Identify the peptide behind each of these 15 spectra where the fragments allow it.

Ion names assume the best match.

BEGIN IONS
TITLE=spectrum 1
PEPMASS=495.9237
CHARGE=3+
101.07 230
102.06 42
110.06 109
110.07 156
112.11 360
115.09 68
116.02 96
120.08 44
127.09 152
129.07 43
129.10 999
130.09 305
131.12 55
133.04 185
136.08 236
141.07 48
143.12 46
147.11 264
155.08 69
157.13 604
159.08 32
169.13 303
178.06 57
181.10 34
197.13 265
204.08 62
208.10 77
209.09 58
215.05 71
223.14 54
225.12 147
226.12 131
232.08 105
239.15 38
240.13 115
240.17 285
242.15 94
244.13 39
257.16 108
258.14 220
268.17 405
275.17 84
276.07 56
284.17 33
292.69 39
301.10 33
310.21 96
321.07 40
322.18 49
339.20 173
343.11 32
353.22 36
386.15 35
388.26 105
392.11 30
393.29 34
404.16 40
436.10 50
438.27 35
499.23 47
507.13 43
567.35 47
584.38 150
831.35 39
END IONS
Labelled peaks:
101.07 Imm-Q
112.11 a1
129.10 y1-H2O
130.09 y1-NH3
133.04 Imm-C(cam)
147.11 y1
240.17 a2
257.16 y2-H2O
258.14 y2-NH3
268.17 b2
275.17 y2
292.69 y5++
310.21 internal-PVL
322.18 b3-NH3
339.20 b3
388.26 y3
392.11 internal-AC[Carbamidomethyl]C[Carbamidomethyl]
404.16 internal-C[Carbamidomethyl]DK
436.10 internal-C[Carbamidomethyl]C[Carbamidomethyl]D
438.27 internal-PVLQ
499.23 b4
507.13 internal-AC[Carbamidomethyl]C[Carbamidomethyl]D
567.35 y5-NH3
584.38 y5
Best candidate: [Delta:H(2)C(2)]-LQAC[Carbamidomethyl]C[Carbamidomethyl]DKPVLQK
How sure: high, 85%

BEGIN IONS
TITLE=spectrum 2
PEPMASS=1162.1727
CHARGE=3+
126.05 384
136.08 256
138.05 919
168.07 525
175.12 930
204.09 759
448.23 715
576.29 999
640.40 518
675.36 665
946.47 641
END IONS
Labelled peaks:
136.08 Imm-Y
175.12 y1
448.23 y3
576.29 y4
675.36 y5
946.47 y8
Best candidate: IGFEDLTSLLEDVSSM[Oxidation]YDGC[Carbamidomethyl]C[Carbamidomethyl]EGDVVQC[Carbamidomethyl]IR via the M+1 peak
How sure: low, 60%

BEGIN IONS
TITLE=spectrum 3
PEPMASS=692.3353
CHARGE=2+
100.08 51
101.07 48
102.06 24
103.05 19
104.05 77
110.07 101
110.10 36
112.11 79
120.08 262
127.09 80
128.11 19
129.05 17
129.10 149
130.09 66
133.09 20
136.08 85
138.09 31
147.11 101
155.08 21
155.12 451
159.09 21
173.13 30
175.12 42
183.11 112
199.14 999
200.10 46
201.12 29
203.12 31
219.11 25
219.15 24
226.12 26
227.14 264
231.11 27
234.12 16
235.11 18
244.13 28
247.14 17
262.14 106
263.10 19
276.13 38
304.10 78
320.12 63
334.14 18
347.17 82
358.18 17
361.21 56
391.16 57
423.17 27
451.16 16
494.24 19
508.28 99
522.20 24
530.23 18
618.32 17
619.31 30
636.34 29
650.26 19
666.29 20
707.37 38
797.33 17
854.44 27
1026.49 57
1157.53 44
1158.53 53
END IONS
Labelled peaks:
100.08 a1
101.07 Imm-Q
104.05 Imm-M
120.08 Imm-F
129.10 y1-H2O
130.09 y1-NH3
147.11 y1
199.14 a2
200.10 internal-AQ
219.11 internal-FA
219.15 internal-FV-CO
227.14 b2
235.11 internal-DF-CO
244.13 y2-H2O
247.14 internal-FV
262.14 y2
263.10 internal-DF
276.13 internal-QF
304.10 internal-MGD
320.12 internal-GDF
334.14 internal-DFA
347.17 internal-FAQ
358.18 b3
361.21 y3
391.16 internal-GDFA
451.16 internal-MGDF
494.24 internal-FAQF
508.28 y4
530.23 b5
618.32 y5-H2O
619.31 y5-NH3
636.34 y5
707.37 y6
854.44 y7
1026.49 y9
1157.53 y10
1158.53 y10 M+1
Best candidate: [Delta:H(2)C(2)]-TVMGDFAQFVDK
How sure: high, 85%

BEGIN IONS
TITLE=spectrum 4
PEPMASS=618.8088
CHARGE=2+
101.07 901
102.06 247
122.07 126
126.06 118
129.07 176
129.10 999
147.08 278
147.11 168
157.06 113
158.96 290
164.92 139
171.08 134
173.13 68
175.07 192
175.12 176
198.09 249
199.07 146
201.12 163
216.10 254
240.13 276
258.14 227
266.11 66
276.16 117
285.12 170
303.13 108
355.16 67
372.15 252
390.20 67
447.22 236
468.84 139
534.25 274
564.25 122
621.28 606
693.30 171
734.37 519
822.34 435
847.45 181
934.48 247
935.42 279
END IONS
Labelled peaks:
101.07 Imm-Q
129.10 y1-H2O
147.08 a2
147.11 y1
157.06 b2-H2O
175.07 b2
258.14 y2-H2O
276.16 y2
285.12 b3-H2O
303.13 b3
372.15 b4-H2O
390.20 y3
447.22 y4
534.25 y5
621.28 y6
734.37 y7
847.45 y8
934.48 y9
Best candidate: SSQSLLSSGNQ[Deamidated]K
How sure: high, 95%

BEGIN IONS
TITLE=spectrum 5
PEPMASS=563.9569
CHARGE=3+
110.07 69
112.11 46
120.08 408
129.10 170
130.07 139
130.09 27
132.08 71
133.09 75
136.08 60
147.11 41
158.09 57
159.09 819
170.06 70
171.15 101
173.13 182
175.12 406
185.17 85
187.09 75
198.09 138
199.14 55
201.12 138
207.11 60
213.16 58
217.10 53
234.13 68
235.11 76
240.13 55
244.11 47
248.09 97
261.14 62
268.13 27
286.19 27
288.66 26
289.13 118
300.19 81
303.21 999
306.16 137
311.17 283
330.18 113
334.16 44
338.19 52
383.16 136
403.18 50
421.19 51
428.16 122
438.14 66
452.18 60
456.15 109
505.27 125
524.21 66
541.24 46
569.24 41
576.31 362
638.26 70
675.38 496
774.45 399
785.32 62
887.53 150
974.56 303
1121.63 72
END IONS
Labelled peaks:
120.08 Imm-F
158.09 y1-NH3
159.09 Imm-W
171.15 internal-VV-CO
173.13 internal-SI-CO
175.12 y1
185.17 internal-IV-CO
199.14 internal-VV
201.12 internal-SI
207.11 internal-FS-CO
213.16 internal-IV
217.10 internal-FS-H2O
235.11 internal-FS
240.13 a3
268.13 b3
286.19 y2-NH3
288.66 y5++
300.19 internal-SIV
303.21 y2
306.16 internal-WF-CO
334.16 internal-WF
338.19 y6++
383.16 b4
403.18 internal-WFS-H2O
421.19 internal-WFS
456.15 internal-N[Ammonia-loss]GDW
505.27 y4
541.24 a5
569.24 b5
576.31 y5
675.38 y6
774.45 y7
785.32 b7-H2O
887.53 y8
974.56 y9
1121.63 y10
Best candidate: LN[Ammonia-loss]GDWFSIVVASDKR
How sure: moderate, 70%

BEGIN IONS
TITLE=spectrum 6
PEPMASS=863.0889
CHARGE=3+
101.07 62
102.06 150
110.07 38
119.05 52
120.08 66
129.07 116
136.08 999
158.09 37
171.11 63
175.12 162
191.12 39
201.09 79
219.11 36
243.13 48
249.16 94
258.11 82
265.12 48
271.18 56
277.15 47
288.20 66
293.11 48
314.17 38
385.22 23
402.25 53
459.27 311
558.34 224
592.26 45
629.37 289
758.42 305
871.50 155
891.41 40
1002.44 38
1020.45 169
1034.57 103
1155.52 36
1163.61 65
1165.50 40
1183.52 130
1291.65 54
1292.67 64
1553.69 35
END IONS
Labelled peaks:
101.07 internal-GA-CO
102.06 Imm-E
129.07 internal-GA
136.08 Imm-Y
158.09 y1-NH3
171.11 internal-LG
175.12 y1
201.09 internal-AE
243.13 internal-LQ[Deamidated]
249.16 internal-YL-CO
258.11 internal-GAE
265.12 internal-TY
271.18 y2-NH3
277.15 internal-YL
288.20 y2
293.11 internal-YE
314.17 internal-LQ[Deamidated]A
385.22 y3-NH3
402.25 y3
459.27 y4
558.34 y5
629.37 y6
758.42 y7
871.50 y8
891.41 b8
1002.44 b9-H2O
1020.45 b9
1034.57 y9
1155.52 a10
1163.61 y10
1165.50 b10-H2O
1183.52 b10
1291.65 y12
1553.69 b14
Best candidate: LPEGTTYEEYLGAEYLQ[Deamidated]AVGNIR
How sure: very high, 98%

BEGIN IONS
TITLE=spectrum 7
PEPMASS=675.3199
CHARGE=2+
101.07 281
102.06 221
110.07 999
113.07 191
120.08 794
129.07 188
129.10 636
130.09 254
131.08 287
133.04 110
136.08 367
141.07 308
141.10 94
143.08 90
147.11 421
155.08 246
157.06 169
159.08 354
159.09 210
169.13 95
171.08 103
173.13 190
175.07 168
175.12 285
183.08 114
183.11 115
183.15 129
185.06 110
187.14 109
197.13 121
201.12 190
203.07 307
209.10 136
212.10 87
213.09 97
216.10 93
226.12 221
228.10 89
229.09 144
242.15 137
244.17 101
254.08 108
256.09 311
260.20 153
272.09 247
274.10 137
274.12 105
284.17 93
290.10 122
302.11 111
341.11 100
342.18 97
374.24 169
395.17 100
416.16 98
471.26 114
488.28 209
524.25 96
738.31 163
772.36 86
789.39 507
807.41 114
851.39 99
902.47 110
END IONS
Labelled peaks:
129.10 y1-H2O
130.09 y1-NH3
131.08 a2
141.07 b2-H2O
147.11 y1
159.08 b2
159.09 Imm-W
256.09 b3-H2O
260.20 y2
272.09 internal-SDS-H2O
274.10 b3
290.10 internal-SDS
342.18 internal-NNL
374.24 y3
416.16 internal-N[Deamidated]WN
471.26 y4-NH3
488.28 y4
772.36 y6-NH3
789.39 y6
902.47 y7
Best candidate: ASDSSIN[Deamidated]WNNLK
How sure: high, 90%

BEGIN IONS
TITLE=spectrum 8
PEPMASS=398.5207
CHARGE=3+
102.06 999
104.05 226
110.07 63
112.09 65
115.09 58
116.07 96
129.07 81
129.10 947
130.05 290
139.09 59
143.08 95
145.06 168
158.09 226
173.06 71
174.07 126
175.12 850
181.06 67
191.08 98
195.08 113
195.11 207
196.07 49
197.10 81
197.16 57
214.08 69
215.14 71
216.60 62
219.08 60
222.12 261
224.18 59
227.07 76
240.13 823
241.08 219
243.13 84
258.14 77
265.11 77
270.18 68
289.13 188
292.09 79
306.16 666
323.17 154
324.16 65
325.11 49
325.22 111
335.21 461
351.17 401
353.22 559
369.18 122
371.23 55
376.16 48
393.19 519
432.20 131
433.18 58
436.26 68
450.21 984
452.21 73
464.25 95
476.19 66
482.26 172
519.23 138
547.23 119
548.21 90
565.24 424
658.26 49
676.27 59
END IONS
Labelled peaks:
102.06 a1
104.05 Imm-M
112.09 Imm-R-NH3
145.06 internal-GS
158.09 y1-NH3
173.06 internal-N[Deamidated]G
175.12 y1
191.08 internal-SM-CO
197.10 y3++
215.14 internal-IE-CO
216.60 y4-H2O++
219.08 internal-SM
240.13 b2-H2O
243.13 internal-IE
258.14 b2
289.13 y2-NH3
306.16 y2
353.22 b3-H2O
371.23 b3
376.16 y3-NH3
393.19 y3
432.20 y4-H2O
433.18 y4-NH3
450.21 y4
482.26 b4-H2O
547.23 y5-H2O
548.21 y5-NH3
565.24 y5
676.27 y6-H2O
Best candidate: EKIEEN[Deamidated]GSMR
How sure: very high, 99%

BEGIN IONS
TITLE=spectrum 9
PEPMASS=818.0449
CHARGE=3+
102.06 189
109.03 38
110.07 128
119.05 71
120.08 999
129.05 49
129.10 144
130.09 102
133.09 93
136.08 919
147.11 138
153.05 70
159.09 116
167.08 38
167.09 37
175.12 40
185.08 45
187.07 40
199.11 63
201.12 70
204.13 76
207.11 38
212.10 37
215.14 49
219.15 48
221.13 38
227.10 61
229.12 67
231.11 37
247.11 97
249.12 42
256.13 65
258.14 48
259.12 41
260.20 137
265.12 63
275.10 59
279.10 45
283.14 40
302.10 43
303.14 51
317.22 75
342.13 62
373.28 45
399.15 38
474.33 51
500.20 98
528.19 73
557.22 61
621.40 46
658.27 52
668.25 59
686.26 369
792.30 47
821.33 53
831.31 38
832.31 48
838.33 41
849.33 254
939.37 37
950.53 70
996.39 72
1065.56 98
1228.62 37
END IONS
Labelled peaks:
102.06 Imm-E
120.08 Imm-F
129.10 y1-H2O
130.09 y1-NH3
136.08 Imm-Y
147.11 y1
187.07 internal-GE
199.11 internal-PE-CO
201.12 internal-VE-CO
215.14 internal-TI
221.13 internal-TF-CO
227.10 internal-PE
229.12 internal-VE
231.11 internal-TF-H2O
249.12 internal-TF
256.13 b2
260.20 y2
279.10 internal-YD
302.10 internal-EDG
342.13 internal-PED
373.28 y3
399.15 internal-PEDG
474.33 y4
500.20 b4
528.19 internal-PEDGE
557.22 b5
621.40 y5
658.27 a6
668.25 b6-H2O
686.26 b6
821.33 a7
831.31 b7-H2O
849.33 b7
950.53 y9
996.39 b8
1065.56 y10
1228.62 y11
Best candidate: [Carbamidomethyl]-TPEDGEYFVEYDGGNTFTILK
How sure: low, 50%
Alternative assignments: TPE[Carbamidomethyl]DGEYFVEYDGGNTFTILK [very low, 10%]; TPED[Carbamidomethyl]GEYFVEYDGGNTFTILK [very low, 10%]

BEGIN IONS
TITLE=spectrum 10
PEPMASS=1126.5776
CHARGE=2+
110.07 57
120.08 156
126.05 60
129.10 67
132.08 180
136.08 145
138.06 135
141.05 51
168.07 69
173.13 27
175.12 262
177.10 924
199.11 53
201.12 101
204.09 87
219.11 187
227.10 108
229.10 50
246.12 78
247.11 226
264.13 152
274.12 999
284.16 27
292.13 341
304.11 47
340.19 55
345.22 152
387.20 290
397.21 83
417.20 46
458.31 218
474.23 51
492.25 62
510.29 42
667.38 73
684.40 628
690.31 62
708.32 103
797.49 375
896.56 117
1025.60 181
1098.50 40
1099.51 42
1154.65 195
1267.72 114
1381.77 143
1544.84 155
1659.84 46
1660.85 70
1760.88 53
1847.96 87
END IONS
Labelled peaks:
120.08 Imm-F
136.08 Imm-Y
173.13 internal-SI-CO
175.12 y1
177.10 a1
199.11 internal-PE-CO
201.12 internal-SI
227.10 internal-PE
264.13 a2
274.12 b2-H2O
292.13 b2
304.11 internal-STD
340.19 internal-LPE
345.22 y3
387.20 b3-H2O
397.21 internal-PELG
417.20 internal-ISTD
458.31 y4
474.23 b4-H2O
492.25 b4
510.29 internal-PELGI
667.38 y6-NH3
684.40 y6
690.31 b6-H2O
708.32 b6
797.49 y7
896.56 y8
1025.60 y9
1098.50 b9
1099.51 b9 M+1
1154.65 y10
1267.72 y11
1381.77 y12
1544.84 y13
Best candidate: [Carbamidomethyl]-FSISTDYNLEEVLPELGIR
How sure: moderate, 65%

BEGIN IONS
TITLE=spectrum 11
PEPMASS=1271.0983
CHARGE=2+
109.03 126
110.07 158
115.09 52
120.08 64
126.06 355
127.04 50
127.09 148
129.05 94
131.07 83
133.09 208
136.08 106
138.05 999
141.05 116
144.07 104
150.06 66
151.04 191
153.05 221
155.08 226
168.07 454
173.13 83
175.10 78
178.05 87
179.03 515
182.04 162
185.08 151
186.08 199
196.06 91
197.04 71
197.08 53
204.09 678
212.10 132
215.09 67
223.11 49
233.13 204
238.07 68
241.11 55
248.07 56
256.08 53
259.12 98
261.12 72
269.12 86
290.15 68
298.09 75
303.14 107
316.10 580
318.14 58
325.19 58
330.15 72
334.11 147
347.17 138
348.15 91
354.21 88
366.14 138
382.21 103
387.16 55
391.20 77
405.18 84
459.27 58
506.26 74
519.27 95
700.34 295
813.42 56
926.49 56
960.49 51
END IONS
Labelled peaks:
110.07 Imm-H
120.08 Imm-F
136.08 Imm-Y
173.13 a2
391.20 y3-H2O
506.26 y4
700.34 y6
813.42 y7
960.49 y8
Best candidate: SLGPYSC[Carbamidomethyl]SSNGPNLFFIHGPNLY
How sure: low, 60%

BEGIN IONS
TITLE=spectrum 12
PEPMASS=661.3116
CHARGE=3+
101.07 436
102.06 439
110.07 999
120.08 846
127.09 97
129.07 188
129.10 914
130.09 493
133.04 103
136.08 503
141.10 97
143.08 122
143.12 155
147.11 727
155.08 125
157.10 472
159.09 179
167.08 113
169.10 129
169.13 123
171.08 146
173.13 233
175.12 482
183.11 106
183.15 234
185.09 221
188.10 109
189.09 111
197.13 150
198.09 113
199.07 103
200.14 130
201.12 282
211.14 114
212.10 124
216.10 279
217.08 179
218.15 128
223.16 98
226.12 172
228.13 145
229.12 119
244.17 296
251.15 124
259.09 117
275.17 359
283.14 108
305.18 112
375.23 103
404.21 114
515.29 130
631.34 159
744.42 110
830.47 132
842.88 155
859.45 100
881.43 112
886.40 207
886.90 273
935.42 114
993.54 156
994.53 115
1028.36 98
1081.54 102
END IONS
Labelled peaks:
102.06 Imm-E
129.10 y1-H2O
130.09 y1-NH3
147.11 y1
183.15 a2
200.14 y2-H2O
201.12 y2-NH3
211.14 b2
218.15 y2
275.17 y3
404.21 y4
631.34 y6
744.42 y7
842.88 y15++
881.43 y8
886.40 y16++
886.90 y16++ M+1
1081.54 y10
Best candidate: LPSSEEEESLDINIEGAK + a sodium ion in place of a proton (+21.982 Da) (site open)
How sure: high, 90%

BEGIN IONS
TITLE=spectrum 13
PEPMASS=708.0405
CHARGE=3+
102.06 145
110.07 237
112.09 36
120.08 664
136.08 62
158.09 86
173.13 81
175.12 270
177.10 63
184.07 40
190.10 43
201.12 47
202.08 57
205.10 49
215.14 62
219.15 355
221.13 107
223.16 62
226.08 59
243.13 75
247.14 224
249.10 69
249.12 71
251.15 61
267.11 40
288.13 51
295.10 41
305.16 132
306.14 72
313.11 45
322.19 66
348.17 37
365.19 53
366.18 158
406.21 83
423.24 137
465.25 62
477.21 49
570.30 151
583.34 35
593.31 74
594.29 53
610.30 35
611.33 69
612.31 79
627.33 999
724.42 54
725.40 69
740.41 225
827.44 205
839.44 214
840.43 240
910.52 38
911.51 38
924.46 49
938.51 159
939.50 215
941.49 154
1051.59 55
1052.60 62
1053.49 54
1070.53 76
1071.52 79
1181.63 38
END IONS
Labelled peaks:
102.06 Imm-E
110.07 Imm-H
112.09 Imm-R-NH3
120.08 Imm-F
158.09 y1-NH3
173.13 internal-SL-CO
175.12 y1
177.10 internal-GF-CO
184.07 internal-NS-H2O
201.12 internal-SL
202.08 internal-NS
205.10 internal-GF
215.14 internal-LE-CO
219.15 a2
221.13 internal-FT-CO
223.16 internal-HI-CO
243.13 internal-LE
247.14 b2
249.12 internal-FT
251.15 internal-HI
288.13 internal-GFT-H2O
305.16 y2-NH3
306.14 internal-GFT
322.19 y2
365.19 internal-VQH
366.18 internal-HID
406.21 y3-NH3
423.24 y3
465.25 internal-HIDV
570.30 y4
583.34 a5
610.30 y5-NH3
611.33 b5
627.33 y5
724.42 b6
740.41 y6
827.44 y7
839.44 b7
910.52 a8
924.46 y8-NH3
938.51 b8
941.49 y8
1051.59 b9
1052.60 b9 M+1
1070.53 y9
Best candidate: VFVQHIDVLENSLGFTFR via the M+1 peak
How sure: high, 85%

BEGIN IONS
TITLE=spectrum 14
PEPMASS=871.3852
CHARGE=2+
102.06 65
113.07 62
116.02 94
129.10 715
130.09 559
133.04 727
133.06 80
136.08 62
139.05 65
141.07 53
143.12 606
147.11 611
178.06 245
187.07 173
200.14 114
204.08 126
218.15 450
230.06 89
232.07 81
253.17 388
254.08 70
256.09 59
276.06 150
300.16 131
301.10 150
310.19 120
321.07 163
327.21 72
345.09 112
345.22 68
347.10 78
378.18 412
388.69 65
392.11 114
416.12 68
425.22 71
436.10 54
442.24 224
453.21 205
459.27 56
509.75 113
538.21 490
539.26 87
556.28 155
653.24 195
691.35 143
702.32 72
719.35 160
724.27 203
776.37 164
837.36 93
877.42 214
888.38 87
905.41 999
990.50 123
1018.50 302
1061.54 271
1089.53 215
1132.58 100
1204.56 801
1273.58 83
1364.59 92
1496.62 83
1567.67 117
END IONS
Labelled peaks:
102.06 Imm-E
129.10 y1-H2O
130.09 y1-NH3
133.04 Imm-C(cam)
136.08 Imm-Y
143.12 a1
147.11 y1
187.07 internal-GE
200.14 y2-H2O
204.08 internal-C[Carbamidomethyl]A-CO
218.15 y2
232.07 internal-C[Carbamidomethyl]A
276.06 internal-DC[Carbamidomethyl]
300.16 internal-GEL
310.19 b2-NH3
321.07 internal-C[Carbamidomethyl]C[Carbamidomethyl]
327.21 b2
347.10 internal-ADC[Carbamidomethyl]
378.18 y3
392.11 internal-C[Carbamidomethyl]C[Carbamidomethyl]A
425.22 b3-NH3
436.10 internal-DC[Carbamidomethyl]C[Carbamidomethyl]
442.24 b3
453.21 b7++
509.75 b8++
538.21 y4
539.26 b4-NH3
556.28 b4
653.24 y5
691.35 a5
702.32 b5-NH3
719.35 b5
724.27 y6
776.37 b6
837.36 y7
877.42 a7
888.38 b7-NH3
905.41 b7
990.50 a8
1018.50 b8
1061.54 a9
1089.53 b9
1204.56 b10
1364.59 b11
Best candidate: [Carbamidomethyl]-LRDNYGELADC[Carbamidomethyl]C[Carbamidomethyl]AK
How sure: moderate, 75%

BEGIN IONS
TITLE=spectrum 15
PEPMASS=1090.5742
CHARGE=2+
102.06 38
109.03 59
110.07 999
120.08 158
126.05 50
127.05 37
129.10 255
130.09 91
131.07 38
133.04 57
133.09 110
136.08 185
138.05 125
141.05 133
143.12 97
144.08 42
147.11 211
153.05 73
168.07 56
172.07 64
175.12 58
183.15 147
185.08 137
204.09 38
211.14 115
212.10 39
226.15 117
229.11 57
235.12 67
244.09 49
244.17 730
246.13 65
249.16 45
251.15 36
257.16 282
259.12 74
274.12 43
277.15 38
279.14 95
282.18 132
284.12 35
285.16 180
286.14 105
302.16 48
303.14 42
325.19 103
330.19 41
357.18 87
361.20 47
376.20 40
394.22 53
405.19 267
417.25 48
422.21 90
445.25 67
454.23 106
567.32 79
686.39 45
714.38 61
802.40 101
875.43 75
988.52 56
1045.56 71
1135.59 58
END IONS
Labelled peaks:
102.06 Imm-E
110.07 Imm-H
120.08 Imm-F
129.10 y1-H2O
130.09 y1-NH3
136.08 Imm-Y
144.08 a1
147.11 y1
172.07 b1
183.15 internal-PL-CO
211.14 internal-PL
226.15 y2-H2O
235.12 internal-HP
244.09 internal-NE
244.17 y2
249.16 internal-YI-CO
251.15 internal-LH
257.16 a2
277.15 internal-YI
282.18 internal-PLA
285.16 b2
325.19 internal-PLN
357.18 internal-LNE
394.22 a3
405.19 b3-NH3
422.21 b3
445.25 internal-PLAY
454.23 internal-PLNE
567.32 internal-PLNEL
714.38 internal-PLNELF
875.43 b7
988.52 b8
1045.56 y9
1135.59 b9
Best candidate: [Carbamidomethyl]-NLHPLNELFPLAYIEDPK
How sure: very low, 35%

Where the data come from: The sample derives from Rattus norvegicus. The proteins underwent trypsin digestion.